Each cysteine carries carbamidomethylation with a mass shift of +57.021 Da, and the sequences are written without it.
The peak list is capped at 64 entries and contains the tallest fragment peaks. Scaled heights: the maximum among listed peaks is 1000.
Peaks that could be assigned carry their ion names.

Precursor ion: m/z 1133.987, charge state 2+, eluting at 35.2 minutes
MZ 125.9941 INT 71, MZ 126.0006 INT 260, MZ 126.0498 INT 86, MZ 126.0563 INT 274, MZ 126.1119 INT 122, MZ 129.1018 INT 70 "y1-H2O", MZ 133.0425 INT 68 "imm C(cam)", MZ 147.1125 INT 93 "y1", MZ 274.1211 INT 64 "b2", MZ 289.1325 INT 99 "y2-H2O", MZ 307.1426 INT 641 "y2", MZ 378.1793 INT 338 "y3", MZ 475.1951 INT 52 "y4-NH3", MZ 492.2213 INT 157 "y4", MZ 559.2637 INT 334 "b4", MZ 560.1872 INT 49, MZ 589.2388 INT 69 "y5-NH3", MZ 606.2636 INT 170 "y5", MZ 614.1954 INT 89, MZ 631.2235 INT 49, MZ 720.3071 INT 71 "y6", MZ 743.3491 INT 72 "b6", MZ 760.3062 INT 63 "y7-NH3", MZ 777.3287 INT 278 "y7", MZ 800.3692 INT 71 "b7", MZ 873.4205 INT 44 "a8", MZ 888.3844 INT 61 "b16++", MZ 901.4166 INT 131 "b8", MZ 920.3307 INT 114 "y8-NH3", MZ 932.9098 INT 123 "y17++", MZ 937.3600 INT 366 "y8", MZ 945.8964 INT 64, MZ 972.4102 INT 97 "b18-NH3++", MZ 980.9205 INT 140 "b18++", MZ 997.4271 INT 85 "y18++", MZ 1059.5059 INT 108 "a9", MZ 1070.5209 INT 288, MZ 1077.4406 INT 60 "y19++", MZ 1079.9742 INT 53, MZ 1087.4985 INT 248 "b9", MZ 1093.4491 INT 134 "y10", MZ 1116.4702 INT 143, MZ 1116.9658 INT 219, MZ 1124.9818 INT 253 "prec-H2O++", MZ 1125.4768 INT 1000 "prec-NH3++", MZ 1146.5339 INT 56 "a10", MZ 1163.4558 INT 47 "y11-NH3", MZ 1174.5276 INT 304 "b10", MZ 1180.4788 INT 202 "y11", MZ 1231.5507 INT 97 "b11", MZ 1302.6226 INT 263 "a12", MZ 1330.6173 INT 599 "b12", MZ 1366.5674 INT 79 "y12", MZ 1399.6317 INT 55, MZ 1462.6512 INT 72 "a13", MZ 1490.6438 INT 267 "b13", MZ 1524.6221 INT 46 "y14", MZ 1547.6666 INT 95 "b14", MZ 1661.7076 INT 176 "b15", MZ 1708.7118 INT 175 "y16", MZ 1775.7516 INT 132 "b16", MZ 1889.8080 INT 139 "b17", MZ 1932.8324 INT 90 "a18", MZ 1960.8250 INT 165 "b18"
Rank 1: LCERPSGTWSGVCGNNNACK
Match probability: 0.99
Runners-up: n/a
Modifications: only the fixed ones
Calculated mass: 2265.9678 Da
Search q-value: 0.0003
Neutral mass: 2265.959 Da
Residues the ladder does not order: P5-S6

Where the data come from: Conditions of this sample: organism: Brassica napus; material: rapeseed protein isolate; extract: alkaline extraction, acid precipitation, soluble at pH 7.2, ultrafiltration 3 kDa. For digestion, trypsin was used. Acquisition: HCD on Orbitrap Exploris 480.